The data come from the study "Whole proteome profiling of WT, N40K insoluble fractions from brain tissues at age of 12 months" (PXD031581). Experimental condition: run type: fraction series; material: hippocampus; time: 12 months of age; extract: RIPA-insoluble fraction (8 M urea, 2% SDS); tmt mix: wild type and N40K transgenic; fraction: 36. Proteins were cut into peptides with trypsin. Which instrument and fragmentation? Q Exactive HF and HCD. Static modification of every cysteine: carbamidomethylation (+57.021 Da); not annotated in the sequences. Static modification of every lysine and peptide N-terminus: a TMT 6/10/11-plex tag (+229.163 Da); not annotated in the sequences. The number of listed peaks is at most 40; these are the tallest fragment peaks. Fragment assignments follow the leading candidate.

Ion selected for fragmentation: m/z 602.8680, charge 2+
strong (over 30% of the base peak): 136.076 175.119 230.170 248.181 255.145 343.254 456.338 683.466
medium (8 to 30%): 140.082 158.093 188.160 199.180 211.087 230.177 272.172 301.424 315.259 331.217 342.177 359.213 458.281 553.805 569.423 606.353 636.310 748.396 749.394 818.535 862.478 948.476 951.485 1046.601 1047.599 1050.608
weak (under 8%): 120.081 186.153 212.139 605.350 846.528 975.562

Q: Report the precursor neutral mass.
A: Mass (neutral) 1203.721 Da, computed as (m/z − 1.00728) × 2.

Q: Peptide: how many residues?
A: 8 residues.

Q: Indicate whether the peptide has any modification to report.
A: No modifications to list.

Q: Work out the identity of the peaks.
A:
imm(Y) 136.076
y1-NH3 158.093
y1 175.119
intact tag 230.170
y2-NH3 255.145
y2 272.172
a1 315.259
y3-NH3 342.177
b1 343.254
b2 456.338
b3 569.423
y5 636.310
b4 683.466
y6 749.394
a5 818.535
b5 846.528
y7 862.478

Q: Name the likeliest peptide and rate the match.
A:
#1 LILNYSPR [near certain, 99%]

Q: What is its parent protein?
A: Tenascin-R (Tnr, Q8BYI9), residues 804 to 811.

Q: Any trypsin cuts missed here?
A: None were missed.